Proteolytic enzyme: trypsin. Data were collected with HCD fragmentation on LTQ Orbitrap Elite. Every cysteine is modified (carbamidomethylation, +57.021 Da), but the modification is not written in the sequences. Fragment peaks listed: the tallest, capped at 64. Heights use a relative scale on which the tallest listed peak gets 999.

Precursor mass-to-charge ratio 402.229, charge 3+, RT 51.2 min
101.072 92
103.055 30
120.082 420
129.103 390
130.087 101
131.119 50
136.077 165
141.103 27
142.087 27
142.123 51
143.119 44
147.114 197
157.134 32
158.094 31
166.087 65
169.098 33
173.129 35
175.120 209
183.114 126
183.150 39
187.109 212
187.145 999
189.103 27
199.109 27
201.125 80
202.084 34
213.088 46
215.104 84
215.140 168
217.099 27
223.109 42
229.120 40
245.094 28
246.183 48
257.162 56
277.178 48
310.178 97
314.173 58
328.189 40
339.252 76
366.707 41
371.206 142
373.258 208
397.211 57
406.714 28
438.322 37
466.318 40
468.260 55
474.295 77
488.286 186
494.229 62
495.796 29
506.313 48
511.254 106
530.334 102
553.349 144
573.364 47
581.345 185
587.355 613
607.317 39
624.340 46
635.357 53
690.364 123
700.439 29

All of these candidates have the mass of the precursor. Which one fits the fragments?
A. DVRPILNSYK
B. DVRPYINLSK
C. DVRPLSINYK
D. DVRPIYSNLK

The peptide is DVRPILNSYK (A). For the b and y ions, the match counts are 11 for A, 5 for B, 8 for C and 7 for D.

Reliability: 99%
Fragment annotation:
- y(1), 147.11
- y(2), 310.18
- y(3), 397.21
- y(3)^2, 199.11
- y(4), 511.25
- y(5), 624.34
- y(8)^2, 495.80
- b(2), 215.10
- b(3), 371.21
- b(4), 468.26
- b(5), 581.35
- y(1)-H2O, 129.10
- y(1)-NH3, 130.09
- y(4)-NH3, 494.23
- y(5)-NH3, 607.32
- a(2), 187.11
- a(5), 553.35
- VRPI internal, 466.32
- immonium Y, 136.08
Likely also present: TIVDVVR/2 at m/z 401.25, with y(1) 175.12, b(2) 215.14, y(3) 373.26, y(4) 488.29, y(5) 587.36, y(6) 700.44